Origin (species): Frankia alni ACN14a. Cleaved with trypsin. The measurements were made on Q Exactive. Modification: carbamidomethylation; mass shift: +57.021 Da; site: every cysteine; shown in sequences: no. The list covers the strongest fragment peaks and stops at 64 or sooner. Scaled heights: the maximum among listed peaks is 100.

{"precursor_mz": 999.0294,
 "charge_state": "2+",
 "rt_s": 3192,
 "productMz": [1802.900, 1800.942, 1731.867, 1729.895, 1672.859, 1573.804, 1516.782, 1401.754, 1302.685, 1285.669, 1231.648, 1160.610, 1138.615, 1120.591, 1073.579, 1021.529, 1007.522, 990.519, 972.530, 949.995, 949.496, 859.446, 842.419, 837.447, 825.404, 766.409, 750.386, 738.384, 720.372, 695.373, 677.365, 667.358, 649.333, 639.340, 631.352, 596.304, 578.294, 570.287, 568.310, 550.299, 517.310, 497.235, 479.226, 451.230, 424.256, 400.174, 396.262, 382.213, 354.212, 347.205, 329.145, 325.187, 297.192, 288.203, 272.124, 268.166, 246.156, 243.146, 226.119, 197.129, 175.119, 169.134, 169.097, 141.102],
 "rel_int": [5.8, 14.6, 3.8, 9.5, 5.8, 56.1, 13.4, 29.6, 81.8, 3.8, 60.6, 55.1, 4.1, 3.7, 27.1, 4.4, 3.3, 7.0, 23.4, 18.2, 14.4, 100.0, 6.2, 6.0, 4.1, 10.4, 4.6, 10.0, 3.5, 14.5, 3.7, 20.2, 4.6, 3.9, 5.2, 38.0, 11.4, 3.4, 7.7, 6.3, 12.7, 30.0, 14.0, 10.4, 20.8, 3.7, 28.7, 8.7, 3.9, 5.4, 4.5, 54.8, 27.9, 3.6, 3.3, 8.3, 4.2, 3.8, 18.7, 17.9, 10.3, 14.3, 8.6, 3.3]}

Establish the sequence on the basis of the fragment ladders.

The neutral mass of the precursor (m/z 999.0294, 2+) is 1996.044 Da.

The y-ion series, read from the C-terminus, with a start of 19.018 (water plus a proton):
y1 175.119: +156.101 = R
y2 246.156: +71.037 = A
y3 347.205: +101.049 = T
y5 517.310: +170.105 = tentatively A + V, or G + L/I, order unknown
y6 631.352: +114.042 = N
y8 859.446: +228.094 = tentatively D + L/I, or E + V, or M + P, or N + N, order unknown
y9 972.530: +113.084 = L/I
y10 1073.579: +101.049 = T
y11 1160.610: +87.031 = S
y12 1231.648: +71.038 = A
y13 1302.685: +71.037 = A
y14 1401.754: +99.069 = V
y15 1516.782: +115.028 = D
y16 1573.804: +57.022 = G
y17 1672.859: +99.055 = V
y18 1729.895: +57.036 = G
y19 1800.942: +71.047 = A
Difference between MH+ and the last y ion: 196.11 = tentatively P + V, order unknown

With a proton (1.007) as the starting point, the b ladder from the N-terminus reads:
b2 197.129: +196.122 = tentatively P + V, order unknown
b3 268.166: +71.037 = A
b4 325.187: +57.021 = G
b5 424.256: +99.069 = V
b7 596.304: +172.048 = tentatively D + G, order unknown
b8 695.373: +99.069 = V
b9 766.409: +71.036 = A
b10 837.447: +71.038 = A
b ion 1138.615: +301.168 = a gap, left open

These steps get as far as [196.122]AGVGDVAASTL[228.094]N[170.105]TAR, leaving the gaps open. Mass does not tell L from I, so L stands for either.

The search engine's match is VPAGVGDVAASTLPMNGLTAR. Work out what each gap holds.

196.122 Da is VP, whose residues add up to 196.121.
228.094 Da is PM, whose residues add up to 228.093.
170.105 Da is GL, whose residues add up to 170.106.
Its calculated mass is 1996.041 Da, and the precursor gives 1996.044.

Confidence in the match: 99%
Labelled peaks:
- 175.119: y1 +R
- 246.156: y2 +A
- 347.205: y3 +T
- 517.310: y5 +GL
- 631.352: y6 +N
- 859.446: y8 +PM
- 972.530: y9 +L
- 1073.579: y10 +T
- 1160.610: y11 +S
- 1231.648: y12 +A
- 1302.685: y13 +A
- 1401.754: y14 +V
- 1516.782: y15 +D
- 1573.804: y16 +G
- 1672.859: y17 +V
- 1729.895: y18 +G
- 1800.942: y19 +A
- 949.496: y20(2+) +P
- 197.129: b2 +VP
- 268.166: b3 +A
- 325.187: b4 +G
- 424.256: b5 +V
- 596.304: b7 +GD
- 695.373: b8 +V
- 766.409: b9 +A
- 837.447: b10 +A
- 1138.615: b13 +STL
- 842.419: y8-NH3
- 1285.669: y13-NH3
- 750.386: y15-NH3(2+)
- 578.294: b7-H2O
- 677.365: b8-H2O
- 1007.522: b12-H2O
- 1120.591: b13-H2O
- 169.134: a2
- 297.192: a4
- 396.262: a5
- 568.310: a7
- 990.519: precursor-NH3(2+)
- 141.102: PA-CO internal
- 169.097: PA internal
- 226.119: PAG internal
- 272.124: VGD internal
- 329.145: GVGD internal
- 497.235: PAGVGD internal
- 949.995: y20(2+) isotope